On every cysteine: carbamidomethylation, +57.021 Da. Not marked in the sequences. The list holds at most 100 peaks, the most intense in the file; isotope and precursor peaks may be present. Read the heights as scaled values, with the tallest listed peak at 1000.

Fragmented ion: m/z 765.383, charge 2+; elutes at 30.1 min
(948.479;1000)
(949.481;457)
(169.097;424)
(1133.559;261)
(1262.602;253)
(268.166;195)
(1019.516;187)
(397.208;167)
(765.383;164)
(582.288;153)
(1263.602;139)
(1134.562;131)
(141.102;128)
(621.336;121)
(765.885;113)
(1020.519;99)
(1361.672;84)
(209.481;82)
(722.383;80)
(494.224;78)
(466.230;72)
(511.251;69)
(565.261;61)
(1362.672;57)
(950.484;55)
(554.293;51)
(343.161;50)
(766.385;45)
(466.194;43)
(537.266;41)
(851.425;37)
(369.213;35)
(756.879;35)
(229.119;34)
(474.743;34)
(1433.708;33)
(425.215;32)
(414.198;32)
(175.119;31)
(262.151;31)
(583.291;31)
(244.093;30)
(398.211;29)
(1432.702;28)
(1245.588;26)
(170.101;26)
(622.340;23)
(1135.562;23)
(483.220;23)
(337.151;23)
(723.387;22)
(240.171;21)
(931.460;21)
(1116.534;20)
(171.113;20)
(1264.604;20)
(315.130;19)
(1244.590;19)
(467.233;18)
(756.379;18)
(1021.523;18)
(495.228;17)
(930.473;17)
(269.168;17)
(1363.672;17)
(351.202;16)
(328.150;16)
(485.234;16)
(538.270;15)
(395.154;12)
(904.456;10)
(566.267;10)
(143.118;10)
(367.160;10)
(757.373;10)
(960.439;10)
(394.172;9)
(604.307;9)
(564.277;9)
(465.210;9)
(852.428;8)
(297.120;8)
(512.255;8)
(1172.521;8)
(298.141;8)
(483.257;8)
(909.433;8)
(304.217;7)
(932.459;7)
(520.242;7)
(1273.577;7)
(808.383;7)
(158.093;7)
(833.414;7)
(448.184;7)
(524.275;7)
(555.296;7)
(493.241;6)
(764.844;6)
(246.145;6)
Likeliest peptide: PAVENAPETPVYSR
Confidence in the match: 0.99
Mods: none; Monoisotopic mass: 1528.7522 Da; Share of listed intensity explained: 93%; Backbone bonds with an ion: 12 of 13; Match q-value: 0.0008; From protein: Probable peptidyl-prolyl cis-trans isomerase sll0227 (sll0227, P72704); Location: 148-161; Protein's organism: Synechocystis sp.; Measured neutral mass: 1528.751 Da; Termini: one end was not made by the enzyme
Fragment annotation: 141.102: a2; 143.118: internal-AV-CO; 158.093: y1-NH3; 169.097: b2; 170.101: b2 M+1; 171.113: internal-AV; 175.119: y1; 229.119: internal-VE; 240.171: a3; 244.093: internal-EN; 262.151: y2; 268.166: b3; 269.168: b3 M+1; 297.120: internal-ENA-H2O; 298.141: internal-APE; 315.130: internal-ENA; 328.150: internal-PET; 343.161: internal-VEN; 369.213: a4; 397.208: b4; 398.211: b4 M+1; 414.198: internal-AVEN; 425.215: y3; 466.230: y8-NH3++; 474.743: y8++; 483.257: a5; 493.241: b5-H2O; 494.224: b5-NH3; 495.228: b5-NH3 M+1; 511.251: b5; 512.255: b5 M+1; 524.275: internal-PETPV; 554.293: a6; 555.296: a6 M+1; 564.277: b6-H2O; 565.261: b6-NH3; 566.267: b6-NH3 M+1; 582.288: b6; 583.291: b6 M+1; 604.307: y5-NH3; 621.336: y5; 622.340: y5 M+1; 722.383: y6; 723.387: y6 M+1; 756.379: p-H2O++; 765.383: p++; 765.885: p++ M+1; 766.385: p++ M+2; 808.383: b8; 833.414: y7-H2O; 851.425: y7; 852.428: y7 M+1; 909.433: b9; 930.473: y8-H2O; 931.460: y8-NH3; 932.459: y8-NH3 M+1; 948.479: y8; 949.481: y8 M+1; 950.484: y8 M+2; 1019.516: y9; 1020.519: y9 M+1; 1021.523: y9 M+2; 1116.534: y10-NH3; 1133.559: y10; 1134.562: y10 M+1; 1135.562: y10 M+2; 1244.590: y11-H2O; 1245.588: y11-H2O M+1; 1262.602: y11; 1263.602: y11 M+1; 1264.604: y11 M+2; 1361.672: y12; 1362.672: y12 M+1; 1363.672: y12 M+2; 1432.702: y13; 1433.708: y13 M+1

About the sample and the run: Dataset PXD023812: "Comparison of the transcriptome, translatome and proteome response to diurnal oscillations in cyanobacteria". The biological source of the sample is Synechocystis sp. PCC 6803 substr. GT-I. Sample conditions: strain: PCC 6803 substrain GT-I; material: cells; medium: BG-11; setting: turbidostat photobioreactor, artificial day-night light regime, 7% CO2. Proteins were subjected to digestion with trypsin. Data were collected with HCD fragmentation on Q Exactive HF.